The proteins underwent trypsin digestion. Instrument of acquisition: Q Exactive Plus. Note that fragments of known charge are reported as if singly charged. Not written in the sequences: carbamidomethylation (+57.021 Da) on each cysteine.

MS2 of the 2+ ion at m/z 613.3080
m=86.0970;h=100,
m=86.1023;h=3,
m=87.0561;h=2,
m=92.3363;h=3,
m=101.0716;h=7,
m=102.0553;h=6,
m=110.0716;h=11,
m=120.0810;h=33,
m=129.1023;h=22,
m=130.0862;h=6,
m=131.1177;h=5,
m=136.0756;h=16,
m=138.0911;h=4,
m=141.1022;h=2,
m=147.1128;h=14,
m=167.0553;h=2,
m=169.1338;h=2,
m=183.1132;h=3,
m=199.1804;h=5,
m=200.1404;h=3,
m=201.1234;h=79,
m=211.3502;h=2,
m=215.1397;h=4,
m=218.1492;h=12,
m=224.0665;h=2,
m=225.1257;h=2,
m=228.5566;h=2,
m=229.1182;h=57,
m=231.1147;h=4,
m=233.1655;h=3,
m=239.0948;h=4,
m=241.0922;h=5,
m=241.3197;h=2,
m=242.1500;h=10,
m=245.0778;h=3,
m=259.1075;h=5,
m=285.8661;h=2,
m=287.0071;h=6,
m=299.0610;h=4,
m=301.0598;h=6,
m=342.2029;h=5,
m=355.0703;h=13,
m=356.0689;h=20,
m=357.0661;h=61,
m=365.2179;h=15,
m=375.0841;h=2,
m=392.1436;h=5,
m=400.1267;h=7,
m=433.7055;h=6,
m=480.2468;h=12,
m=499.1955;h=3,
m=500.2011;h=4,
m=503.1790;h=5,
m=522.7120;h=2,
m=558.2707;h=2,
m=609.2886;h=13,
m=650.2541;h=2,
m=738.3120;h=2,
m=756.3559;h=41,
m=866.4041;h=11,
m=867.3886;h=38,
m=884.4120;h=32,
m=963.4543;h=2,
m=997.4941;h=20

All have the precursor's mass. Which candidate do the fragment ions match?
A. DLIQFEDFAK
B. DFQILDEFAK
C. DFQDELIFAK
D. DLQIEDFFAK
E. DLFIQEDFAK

A: DLIQFEDFAK. b and y ions matched: 10 for A, 4 for B, 3 for C, 6 for D and 7 for E.

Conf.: high
Interpreted peaks: 86.0970 (imm(L/I)) | 201.1234 (a2) | 229.1182 (b2) | 756.3559 (y6) | 867.3886 (y7-NH3) | 120.0810 (imm(F)) | 884.4120 (y7) | 129.1023 (y1-H2O) | 997.4941 (y8) | 365.2179 (y3) | 147.1128 (y1) | 609.2886 (y5) | 218.1492 (y2) | 480.2468 (y4) | 866.4041 (y7-H2O) | 242.1500 (int. IQ) | 101.0716 (imm(Q)) | 102.0553 (imm(E)) | 130.0862 (y1-NH3) | 433.7055 (y7-H2O^2) | 392.1436 (int. FED) | 342.2029 (b3) | 200.1404 (y2-H2O) | 245.0778 (int. ED)